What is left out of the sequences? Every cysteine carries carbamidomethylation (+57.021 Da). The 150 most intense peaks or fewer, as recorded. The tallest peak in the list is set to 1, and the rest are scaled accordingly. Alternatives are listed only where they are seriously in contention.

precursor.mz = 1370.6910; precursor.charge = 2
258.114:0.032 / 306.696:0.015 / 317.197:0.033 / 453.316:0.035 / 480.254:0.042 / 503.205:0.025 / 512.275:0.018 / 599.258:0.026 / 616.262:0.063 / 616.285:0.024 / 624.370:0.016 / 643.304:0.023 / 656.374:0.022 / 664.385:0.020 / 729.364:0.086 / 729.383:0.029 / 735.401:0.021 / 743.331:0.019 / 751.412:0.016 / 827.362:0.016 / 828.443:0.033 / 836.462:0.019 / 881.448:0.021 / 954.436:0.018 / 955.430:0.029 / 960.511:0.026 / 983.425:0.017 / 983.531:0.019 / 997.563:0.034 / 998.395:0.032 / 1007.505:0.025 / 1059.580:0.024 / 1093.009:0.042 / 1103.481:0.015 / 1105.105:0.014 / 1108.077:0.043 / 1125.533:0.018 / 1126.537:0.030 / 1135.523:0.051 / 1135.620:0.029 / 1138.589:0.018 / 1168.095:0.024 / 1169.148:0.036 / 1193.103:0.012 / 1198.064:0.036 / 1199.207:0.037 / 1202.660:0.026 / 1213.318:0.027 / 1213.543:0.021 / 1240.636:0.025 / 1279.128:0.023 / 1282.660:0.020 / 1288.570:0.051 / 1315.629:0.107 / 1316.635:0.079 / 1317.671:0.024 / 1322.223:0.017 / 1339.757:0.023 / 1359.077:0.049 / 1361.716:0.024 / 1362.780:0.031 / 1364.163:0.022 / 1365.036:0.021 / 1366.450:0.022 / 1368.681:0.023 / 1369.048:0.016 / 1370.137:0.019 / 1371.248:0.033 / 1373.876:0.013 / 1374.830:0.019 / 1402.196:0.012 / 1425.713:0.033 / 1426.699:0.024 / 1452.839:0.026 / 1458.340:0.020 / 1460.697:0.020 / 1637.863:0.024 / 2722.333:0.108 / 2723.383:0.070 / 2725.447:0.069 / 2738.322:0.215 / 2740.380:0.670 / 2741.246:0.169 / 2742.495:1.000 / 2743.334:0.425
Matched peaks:
mz,ion
317.197,y3 +AAR
480.254,y4 +Y
664.385,y6 +AI
735.401,y7 +A
836.462,y8 +T
983.531,y9 +F
1368.681,y14
1425.713,y15 +G
1637.863,y17 +IV
1240.636,y24++
616.285,b5
729.364,b6 +L
1103.481,b9 +DCV
1315.629,b11 +IV
1168.095,y23-NH3++
599.258,b5-NH3
827.362,b7-NH3
1316.635,b11 M+1
Sequence: MEQNILDCVIVGSGPSGFTAAIYAAR
Chance of being right: 90%
Monoisotopic mass: 2739.3360 Da | Matched intensity: 13% | Backbone bonds with an ion: 12 of 25 | Precursor neutral mass: 2739.367 Da

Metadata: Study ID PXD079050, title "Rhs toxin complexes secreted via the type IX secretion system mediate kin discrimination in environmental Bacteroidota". The specimen is from Chryseobacterium nematophagum. Sample details: material: culture supernatant (secreted proteins); time: overnight culture; extract: TCA precipitation. Protease used: trypsin. MS instrument: timsTOF HT.